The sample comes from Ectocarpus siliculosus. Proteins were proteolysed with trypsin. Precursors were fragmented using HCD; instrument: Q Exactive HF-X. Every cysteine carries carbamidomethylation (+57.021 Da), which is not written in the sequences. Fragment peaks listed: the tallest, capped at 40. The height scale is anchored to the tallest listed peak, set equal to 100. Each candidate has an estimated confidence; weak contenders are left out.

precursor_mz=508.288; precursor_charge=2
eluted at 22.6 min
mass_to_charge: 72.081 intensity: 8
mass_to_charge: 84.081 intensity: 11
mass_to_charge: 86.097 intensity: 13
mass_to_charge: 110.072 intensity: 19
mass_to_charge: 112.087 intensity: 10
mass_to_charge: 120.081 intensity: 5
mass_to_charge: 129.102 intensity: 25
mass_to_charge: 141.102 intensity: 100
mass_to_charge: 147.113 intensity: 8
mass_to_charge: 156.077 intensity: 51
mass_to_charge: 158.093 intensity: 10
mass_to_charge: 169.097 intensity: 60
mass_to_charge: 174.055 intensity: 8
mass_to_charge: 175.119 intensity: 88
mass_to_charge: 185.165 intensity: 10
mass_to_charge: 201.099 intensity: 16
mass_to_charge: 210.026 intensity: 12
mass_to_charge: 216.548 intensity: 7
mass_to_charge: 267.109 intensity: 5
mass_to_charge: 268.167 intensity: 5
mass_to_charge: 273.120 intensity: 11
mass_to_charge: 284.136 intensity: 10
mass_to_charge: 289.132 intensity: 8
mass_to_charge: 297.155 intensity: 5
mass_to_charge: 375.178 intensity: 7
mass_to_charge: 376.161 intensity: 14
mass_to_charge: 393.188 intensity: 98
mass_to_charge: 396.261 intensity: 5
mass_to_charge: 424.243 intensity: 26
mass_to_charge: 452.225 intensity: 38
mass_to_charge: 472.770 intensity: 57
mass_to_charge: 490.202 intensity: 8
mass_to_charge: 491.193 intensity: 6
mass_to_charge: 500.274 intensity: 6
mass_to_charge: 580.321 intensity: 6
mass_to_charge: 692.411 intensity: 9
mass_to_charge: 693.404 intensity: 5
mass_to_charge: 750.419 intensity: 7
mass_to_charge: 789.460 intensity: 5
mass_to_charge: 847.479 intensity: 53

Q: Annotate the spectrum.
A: 156.077 y1+, 284.136 y2+, 452.225 y4+, 580.321 y5+, 693.404 y6+, 750.419 y7+, 847.479 y8+, 424.243 y8++, 472.770 y9++, 169.097 b2+, 267.109 y2-NH3+, 141.102 a2+, 268.167 internal PGL, 297.155 internal PAQ, 396.261 internal PGLK, 84.081 K-NH3 immonium, 86.097 L/I immonium, 110.072 H immonium

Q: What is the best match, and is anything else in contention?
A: APPGLKPAQH, probability 0.99

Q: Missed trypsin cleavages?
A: None present.

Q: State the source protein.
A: Similar to Uncharacterized protein conserved in bacteria with a cystatin-like fold (Esi_0015_0187, D8LFP0), residues 208 to 217 (shared; other genes: 3).

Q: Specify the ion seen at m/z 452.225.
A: Peak at m/z 452.225, assigned y4+: the last 4 residues (PAQH), charge 1+.

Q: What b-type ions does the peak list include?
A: b2.